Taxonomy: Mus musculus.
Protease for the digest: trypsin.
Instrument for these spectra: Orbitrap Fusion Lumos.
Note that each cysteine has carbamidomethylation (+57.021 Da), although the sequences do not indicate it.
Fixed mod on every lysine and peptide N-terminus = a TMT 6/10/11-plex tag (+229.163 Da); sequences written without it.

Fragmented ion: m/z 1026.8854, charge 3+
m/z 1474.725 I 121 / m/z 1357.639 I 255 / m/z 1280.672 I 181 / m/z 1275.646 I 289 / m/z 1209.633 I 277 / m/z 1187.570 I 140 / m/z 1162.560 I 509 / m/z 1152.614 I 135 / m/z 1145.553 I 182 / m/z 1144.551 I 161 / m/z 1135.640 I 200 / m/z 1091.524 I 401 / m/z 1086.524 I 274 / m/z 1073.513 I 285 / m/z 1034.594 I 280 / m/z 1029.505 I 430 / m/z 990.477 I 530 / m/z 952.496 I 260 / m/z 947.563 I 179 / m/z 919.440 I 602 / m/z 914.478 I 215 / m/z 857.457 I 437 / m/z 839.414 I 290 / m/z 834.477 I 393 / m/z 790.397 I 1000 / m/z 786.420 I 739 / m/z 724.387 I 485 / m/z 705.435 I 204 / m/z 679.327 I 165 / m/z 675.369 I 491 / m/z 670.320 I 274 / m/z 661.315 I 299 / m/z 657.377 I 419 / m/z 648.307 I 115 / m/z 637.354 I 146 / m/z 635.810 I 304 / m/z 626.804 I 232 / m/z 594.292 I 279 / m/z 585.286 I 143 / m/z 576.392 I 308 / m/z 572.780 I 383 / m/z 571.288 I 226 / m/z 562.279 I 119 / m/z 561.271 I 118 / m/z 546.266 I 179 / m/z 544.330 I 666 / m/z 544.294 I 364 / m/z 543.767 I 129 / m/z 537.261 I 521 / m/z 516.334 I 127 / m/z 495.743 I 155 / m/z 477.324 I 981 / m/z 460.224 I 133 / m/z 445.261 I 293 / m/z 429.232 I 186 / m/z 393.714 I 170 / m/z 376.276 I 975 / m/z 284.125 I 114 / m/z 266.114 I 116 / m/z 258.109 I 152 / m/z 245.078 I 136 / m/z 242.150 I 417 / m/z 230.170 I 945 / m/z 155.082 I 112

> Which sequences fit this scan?
  SQVMDEATALQLQEGLTSIEEVTK (confidence 99%)

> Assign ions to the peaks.
230.170: cleaved tag, 242.150: internal-LQ, 245.078: internal-DE, 258.109: internal-QE, 376.276: y1, 445.261: b2, 477.324: y2, 516.334: a3, 544.330: b3, 576.392: y3, 675.369: b4, 705.435: y4, 790.397: b5, 834.477: y5, 919.440: b6, 947.563: y6, 990.477: b7, 1034.594: y7, 1073.513: b8-H2O, 1091.524: b8, 1135.640: y8, 1144.551: b9-H2O, 1145.553: b9-H2O isotope, 1162.560: b9, 1275.646: b10
Likely interfering peptide: AQDIEAGDGTTSVVIIAGSLLDSCTK [z=3] - 544.294: b3, 637.354: y3, 657.377: b4, 724.387: y4, 786.420: b5, 839.414: y5, 857.457: b6, 914.478: b7, 952.496: y6, 1029.505: b8, 1086.524: b9, 1152.614: y8, 1187.570: b10, 1209.633: y9, 1280.672: y10, 1474.725: b13